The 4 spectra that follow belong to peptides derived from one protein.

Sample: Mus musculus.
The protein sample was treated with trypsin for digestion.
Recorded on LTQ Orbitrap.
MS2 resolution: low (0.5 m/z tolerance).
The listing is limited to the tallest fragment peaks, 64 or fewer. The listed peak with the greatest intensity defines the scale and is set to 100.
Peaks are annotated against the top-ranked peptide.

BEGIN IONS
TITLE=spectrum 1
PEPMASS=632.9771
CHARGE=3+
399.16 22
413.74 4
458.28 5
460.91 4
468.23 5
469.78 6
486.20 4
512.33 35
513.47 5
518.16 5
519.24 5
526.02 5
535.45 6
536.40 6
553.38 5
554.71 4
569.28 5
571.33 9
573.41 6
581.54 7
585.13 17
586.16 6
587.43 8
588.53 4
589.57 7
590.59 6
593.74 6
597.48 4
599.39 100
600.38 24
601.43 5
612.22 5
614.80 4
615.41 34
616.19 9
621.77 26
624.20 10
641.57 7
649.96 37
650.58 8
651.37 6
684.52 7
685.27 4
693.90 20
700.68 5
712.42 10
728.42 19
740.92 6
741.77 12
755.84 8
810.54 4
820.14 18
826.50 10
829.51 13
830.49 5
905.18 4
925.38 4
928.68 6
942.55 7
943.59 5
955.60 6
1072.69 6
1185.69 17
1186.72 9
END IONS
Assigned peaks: 399.16 is y3+ +DQH, 512.33 is y4+ +L, 712.42 is y6+ +LS, 826.50 is y7+ +N, 955.60 is y8+ +E, 486.20 is b5+, 728.42 is b7+ +IE, 829.51 is b8+ +T, 942.55 is b9+ +L, 536.40 is b10++ +E, 1185.69 is b11+ +N, 571.33 is a6+, 599.39 is y5+ or b6+, 649.96 is y11++ or b12++, 513.47 is y4+ M+1, 830.49 is b8+ M+1, 943.59 is b9+ M+1, 1186.72 is b11+ M+1
Top hit: AGIEDIETLENLSLDQH (99%)

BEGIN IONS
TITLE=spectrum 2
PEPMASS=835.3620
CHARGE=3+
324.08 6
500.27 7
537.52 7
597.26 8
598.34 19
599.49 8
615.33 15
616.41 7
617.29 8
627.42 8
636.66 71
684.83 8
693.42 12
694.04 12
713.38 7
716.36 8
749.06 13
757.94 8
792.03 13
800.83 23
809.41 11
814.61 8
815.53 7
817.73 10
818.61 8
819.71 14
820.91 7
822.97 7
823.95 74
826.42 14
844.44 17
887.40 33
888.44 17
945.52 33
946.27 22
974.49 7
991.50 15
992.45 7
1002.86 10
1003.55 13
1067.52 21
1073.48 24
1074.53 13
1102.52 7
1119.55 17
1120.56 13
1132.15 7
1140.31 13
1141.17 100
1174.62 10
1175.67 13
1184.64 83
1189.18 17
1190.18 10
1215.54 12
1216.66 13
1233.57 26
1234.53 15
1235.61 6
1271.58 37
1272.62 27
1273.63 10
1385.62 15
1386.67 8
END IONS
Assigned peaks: 598.34 is y4+, 713.38 is y5+ +D, 887.40 is y6+ +C[Propionamide], 1073.48 is y7+ +W, 537.52 is y7++, 1174.62 is y8+ +T, 1271.58 is y9+ +P, 636.66 is y9++, 1385.62 is y10+ +N, 693.42 is y10++, 945.52 is y14++, 1002.86 is y15++ +D, 500.27 is b4+, 615.33 is b5+ +D, 844.44 is b7+ +TQ, 991.50 is b8+ +F, 1119.55 is b9+ +Q, 1233.57 is b10+ +N, 617.29 is b10++, 809.41 is b13++ +PTW, 627.42 is y9-H2O++, 826.42 is b7-H2O+, 974.49 is b8-NH3+, 1102.52 is b9-NH3+, 1215.54 is b10-H2O+, 597.26 is b5-H2O+ or y13+++, 716.36 is b6+ or b12++, 599.49 is y4+ M+1, 616.41 is b5+ M+1, 888.44 is y6+ M+1, 992.45 is b8+ M+1, 1074.53 is y7+ M+1, 1120.56 is b9+ M+1, 1234.53 is b10+ M+1, 1272.62 is y9+ M+1, 1386.67 is y10+ M+1
Top hit: HSFQDTQFQNPTWC[Propionamide]DYC[Carbamidomethyl]KK (90%)

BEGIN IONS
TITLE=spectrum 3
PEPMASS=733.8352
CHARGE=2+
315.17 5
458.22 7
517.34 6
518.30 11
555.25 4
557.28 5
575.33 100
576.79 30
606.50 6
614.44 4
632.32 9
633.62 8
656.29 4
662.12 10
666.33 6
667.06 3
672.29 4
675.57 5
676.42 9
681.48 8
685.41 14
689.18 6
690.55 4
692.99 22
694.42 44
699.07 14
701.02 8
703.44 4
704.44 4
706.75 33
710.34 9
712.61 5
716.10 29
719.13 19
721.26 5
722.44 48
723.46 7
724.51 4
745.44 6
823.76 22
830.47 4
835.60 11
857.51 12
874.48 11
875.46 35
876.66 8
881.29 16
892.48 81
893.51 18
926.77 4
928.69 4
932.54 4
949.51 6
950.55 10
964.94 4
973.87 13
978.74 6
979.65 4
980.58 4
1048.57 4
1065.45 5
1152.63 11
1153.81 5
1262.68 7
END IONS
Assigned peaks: 518.30 is y5+, 575.33 is y6+ +G, 722.44 is y7+ +F, 835.60 is y8+ +L, 950.55 is y9+ +D, 1152.63 is y11+ +SD, 315.17 is b3+ +SNI, 517.34 is b5+ +SD, 632.32 is b6+ +D, 745.44 is b7+ +L, 892.48 is b8+ +F, 949.51 is b9+ +G, 1262.68 is b12+ +PSE, 557.28 is y6-H2O+, 704.44 is y7-H2O+, 614.44 is b6-H2O+, 874.48 is b8-H2O+, 875.46 is b8-NH3+, 723.46 is y7+ M+1, 893.51 is b8+ M+1, 1153.81 is y11+ M+1
Top hit: SNISDDLFGPSESV (99%)

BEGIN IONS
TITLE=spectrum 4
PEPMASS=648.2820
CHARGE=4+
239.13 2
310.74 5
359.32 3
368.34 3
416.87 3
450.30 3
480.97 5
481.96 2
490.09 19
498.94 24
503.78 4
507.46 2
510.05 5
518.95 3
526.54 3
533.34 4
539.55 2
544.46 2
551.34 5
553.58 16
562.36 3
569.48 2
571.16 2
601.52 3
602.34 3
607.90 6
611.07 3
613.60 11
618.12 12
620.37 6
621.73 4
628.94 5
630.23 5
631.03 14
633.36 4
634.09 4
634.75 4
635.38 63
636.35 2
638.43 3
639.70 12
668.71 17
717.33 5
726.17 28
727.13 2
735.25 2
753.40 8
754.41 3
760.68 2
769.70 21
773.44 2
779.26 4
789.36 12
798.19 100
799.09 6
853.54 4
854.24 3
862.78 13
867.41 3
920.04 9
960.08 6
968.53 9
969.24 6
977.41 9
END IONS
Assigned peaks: 553.58 is y10++, 618.12 is y11++ +E, 668.71 is y12++ +T, 726.17 is y13++ +D, 769.70 is y14++ +S, 798.19 is y15++ +G, 862.78 is y16++ +E, 613.60 is y17+++ +N, 977.41 is y18++ +D, 239.13 is b2+ +HT, 450.30 is b4+ +PN, 551.34 is b5+ +T, 638.43 is b6+ +S, 753.40 is b7+ +D, 867.41 is b8+ +N, 498.94 is b9++ +E, 754.41 is b7+ M+1
Top hit: HTPNTSDNEGSDTEVC[Propionamide]GSNSPSKR (85%)

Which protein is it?
PDZ domain-containing protein 8 (Pdzd8, B9EJ80).

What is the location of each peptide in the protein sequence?
HSFQDTQFQNPTWCDYCKK (834-852), HTPNTSDNEGSDTEVCGSNSPSKR (963-986), AGIEDIETLENLSLDQH (1089-1105), SNISDDLFGPSESV (1134-1147).

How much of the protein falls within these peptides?
Covered: 74 of 1147 residues = 6%.